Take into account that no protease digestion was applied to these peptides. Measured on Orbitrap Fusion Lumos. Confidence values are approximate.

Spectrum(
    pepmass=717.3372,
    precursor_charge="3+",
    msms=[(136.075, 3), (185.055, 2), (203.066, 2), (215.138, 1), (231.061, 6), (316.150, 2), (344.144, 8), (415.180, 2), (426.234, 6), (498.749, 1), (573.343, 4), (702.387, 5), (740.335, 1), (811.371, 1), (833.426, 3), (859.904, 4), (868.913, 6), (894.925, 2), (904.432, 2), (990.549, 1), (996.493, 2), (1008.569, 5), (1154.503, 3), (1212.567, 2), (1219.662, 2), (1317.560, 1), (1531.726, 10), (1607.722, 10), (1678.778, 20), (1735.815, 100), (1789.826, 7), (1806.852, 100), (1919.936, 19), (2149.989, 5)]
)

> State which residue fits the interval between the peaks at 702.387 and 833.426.
The difference is 131.039, which corresponds to methionine (M), residue mass 131.040.

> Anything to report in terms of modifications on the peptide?
No modifications to list.

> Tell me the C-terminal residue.
It is lysine (K).

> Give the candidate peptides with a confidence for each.
- DDLAGFYRSEYMEGNVRK | 0.99

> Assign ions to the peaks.
imm Y (136.08) | a(2) (203.07) | b(2) (231.06) | a(3) (316.15) | b(3) (344.14) | b(4) (415.18) | y(8)++ (498.75) | y(5) (573.34) | y(6) (702.39) | y(7) (833.43) | y(14)-NH3++ (859.90) | y(15)-H2O++ (894.93) | y(8) (996.49) | b(10) (1154.50) | y(10) (1212.57) | b(11) (1317.56) | y(12) (1531.73) | y(13) (1678.78) | y(14) (1735.82) | y(15)-NH3 (1789.83) | y(15) (1806.85) | y(16) (1919.94) | prec (2149.99)